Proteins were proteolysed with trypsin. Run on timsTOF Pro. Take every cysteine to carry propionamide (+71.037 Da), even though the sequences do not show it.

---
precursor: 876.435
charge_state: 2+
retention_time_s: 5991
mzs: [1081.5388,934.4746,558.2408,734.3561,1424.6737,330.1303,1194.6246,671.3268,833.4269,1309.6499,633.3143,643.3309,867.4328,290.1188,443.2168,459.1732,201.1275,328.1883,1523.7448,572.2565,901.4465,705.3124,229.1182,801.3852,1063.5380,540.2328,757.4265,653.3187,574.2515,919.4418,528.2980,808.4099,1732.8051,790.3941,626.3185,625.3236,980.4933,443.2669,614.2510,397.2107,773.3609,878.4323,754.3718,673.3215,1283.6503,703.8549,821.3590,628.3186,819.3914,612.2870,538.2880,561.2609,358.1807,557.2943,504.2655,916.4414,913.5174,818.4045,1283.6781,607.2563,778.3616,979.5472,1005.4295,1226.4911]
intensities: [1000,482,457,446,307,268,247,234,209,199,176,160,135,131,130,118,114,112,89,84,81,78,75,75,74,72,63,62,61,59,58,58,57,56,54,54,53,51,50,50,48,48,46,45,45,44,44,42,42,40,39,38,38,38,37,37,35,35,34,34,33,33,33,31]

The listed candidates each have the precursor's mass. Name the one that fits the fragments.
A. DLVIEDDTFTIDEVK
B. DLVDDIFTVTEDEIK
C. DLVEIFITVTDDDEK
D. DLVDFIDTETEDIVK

DLVDDIFTVTEDEIK, option B. Ion types: b and y; matched: 4 for A, 17 for B, 5 for C and 10 for D.

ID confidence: 0.99
Ions assigned:
| m/z | ion |
|---|---|
| 504.2655 | y4 |
| 633.3143 | y5 |
| 734.3561 | y6 |
| 833.4269 | y7 |
| 934.4746 | y8 |
| 1081.5388 | y9 |
| 1194.6246 | y10 |
| 1309.6499 | y11 |
| 1424.6737 | y12 |
| 1523.7448 | y13 |
| 229.1182 | b2 |
| 328.1883 | b3 |
| 443.2168 | b4 |
| 558.2408 | b5 |
| 671.3268 | b6 |
| 818.4045 | b7 |
| 919.4418 | b8 |
| 1063.5380 | y9-18 |
| 540.2328 | b5-18 |
| 653.3187 | b6-18 |
| 643.3309 | a6 |
| 790.3941 | a7 |
| 867.4328 | prec-18(2+) |
| 330.1303 | int VDD |